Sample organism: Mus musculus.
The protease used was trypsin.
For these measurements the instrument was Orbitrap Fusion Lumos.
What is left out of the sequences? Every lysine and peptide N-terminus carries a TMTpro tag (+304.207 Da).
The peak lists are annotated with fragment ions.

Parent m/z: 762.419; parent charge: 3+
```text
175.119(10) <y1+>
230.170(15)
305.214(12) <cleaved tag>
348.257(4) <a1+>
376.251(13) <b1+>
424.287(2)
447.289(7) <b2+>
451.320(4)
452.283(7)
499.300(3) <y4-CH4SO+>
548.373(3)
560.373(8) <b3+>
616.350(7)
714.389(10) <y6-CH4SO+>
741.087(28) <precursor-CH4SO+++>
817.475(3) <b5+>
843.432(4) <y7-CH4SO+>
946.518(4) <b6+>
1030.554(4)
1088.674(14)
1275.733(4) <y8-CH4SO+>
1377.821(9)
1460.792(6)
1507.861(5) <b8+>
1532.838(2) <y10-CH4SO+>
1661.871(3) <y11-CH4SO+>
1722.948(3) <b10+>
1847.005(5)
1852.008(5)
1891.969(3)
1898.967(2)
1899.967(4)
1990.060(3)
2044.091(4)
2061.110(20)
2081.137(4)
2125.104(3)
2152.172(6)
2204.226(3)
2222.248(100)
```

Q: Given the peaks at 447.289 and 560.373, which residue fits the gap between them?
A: The gap comes to 113.084. The residue that fits is leucine or isoleucine (L/I), residue mass 113.084.

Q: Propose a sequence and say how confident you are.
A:
#1 AALEQEKESQQLM(+15.99)R | 99%

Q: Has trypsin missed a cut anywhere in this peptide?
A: Cleavage was missed after K7, for a total of 1.

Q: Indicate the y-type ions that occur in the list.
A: y1.